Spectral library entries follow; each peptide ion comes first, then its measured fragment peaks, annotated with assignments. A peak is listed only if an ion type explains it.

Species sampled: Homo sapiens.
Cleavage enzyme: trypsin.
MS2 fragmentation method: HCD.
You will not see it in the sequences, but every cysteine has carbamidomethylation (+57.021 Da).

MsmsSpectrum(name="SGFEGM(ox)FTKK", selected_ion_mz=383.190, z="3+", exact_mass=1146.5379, peaks={117.067: (1730, "a2"), 120.082: (9999, "immonium F"), 129.104: (2110, "y1-18"), 130.087: (931, "y1-17"), 145.062: (1741, "b2"), 147.114: (1327, "y1"), 177.104: (4011, "GF-28 internal"), 205.099: (1129, "GF internal"), 230.152: (818, "TK internal"), 249.126: (2181, "FT internal"), 275.210: (801, "y2"), 277.120: (864, "FE internal"), 332.198: (506, "y6-64^2+"), 334.143: (399, "GFE internal"), 364.198: (1356, "y6^2+"), 376.260: (925, "y3"), 419.713: (1904, "y7-18^2+"), 428.719: (826, "y7^2+"), 470.251: (698, "y8-64^2+"), 498.767: (797, "y9-64^2+"), 502.253: (1166, "y8^2+"), 523.325: (1593, "y4"), 530.765: (749, "y9^2+"), 663.388: (1986, "y6-64"), 727.386: (2734, "y6"), 792.430: (1225, "y7-64"), 838.421: (487, "y7-18"), 856.433: (1345, "y7")})
Probability correct: 0.99

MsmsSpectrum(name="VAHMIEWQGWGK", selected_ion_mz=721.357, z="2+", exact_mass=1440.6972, peaks={110.072: (8949, "immonium H"), 129.103: (3896, "y1-18"), 130.087: (839, "y1-17"), 147.113: (1473, "y1"), 159.092: (2505, "immonium W"), 171.113: (751, "b2"), 204.134: (4834, "y2"), 209.103: (1422, "AH internal"), 269.108: (2693, "HM internal"), 290.161: (866, "b3-18"), 308.172: (9999, "b3"), 340.145: (667, "AHM internal"), 390.213: (1044, "y3"), 439.212: (1045, "b4"), 447.235: (3479, "y4"), 636.304: (5478, "y10^2+"), 681.337: (948, "b6"), 761.379: (3181, "y6"), 867.420: (911, "b7"), 890.417: (3286, "y7"), 995.488: (851, "b8"), 1003.499: (6337, "y8"), 1134.541: (5414, "y9")})
Probability correct: 0.99